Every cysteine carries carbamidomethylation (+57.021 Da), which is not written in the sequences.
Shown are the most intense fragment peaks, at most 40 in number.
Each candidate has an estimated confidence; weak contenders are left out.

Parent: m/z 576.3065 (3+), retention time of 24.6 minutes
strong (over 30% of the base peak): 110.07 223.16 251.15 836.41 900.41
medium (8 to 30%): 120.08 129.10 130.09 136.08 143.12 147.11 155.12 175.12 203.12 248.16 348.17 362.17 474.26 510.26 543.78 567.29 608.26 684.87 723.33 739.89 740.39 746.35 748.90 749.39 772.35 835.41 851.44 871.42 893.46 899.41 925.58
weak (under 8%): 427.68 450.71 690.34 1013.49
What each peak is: 147.11 = y1 +K, 248.16 = y2 +T, 474.26 = y4 +PE, 925.58 = y8, 684.87 = y12^2+, 748.90 = y13^2+ +Q, 899.41 = b8, 740.39 = b13^2+, 129.10 = y1-H2O, 130.09 = y1-NH3, 739.89 = y13-H2O^2+, 203.12 = a2
Match: VMQEEGQPLKLPETK
Posterior probability: 99%
Chemical formula: C75H127N19O25S
Monoisotopic mass: 1725.8971 Da
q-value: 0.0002
Precursor neutral mass: 1725.898 Da

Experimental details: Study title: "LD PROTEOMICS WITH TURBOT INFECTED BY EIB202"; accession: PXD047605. Biological source: Scophthalmus maximus. Recorded for this sample: material: liver lipid droplets; time: 48 hours post-injection; treatment: PBS injection (control). The proteins had been digested by trypsin. Instrument: Q Exactive HF (fragmentation by HCD).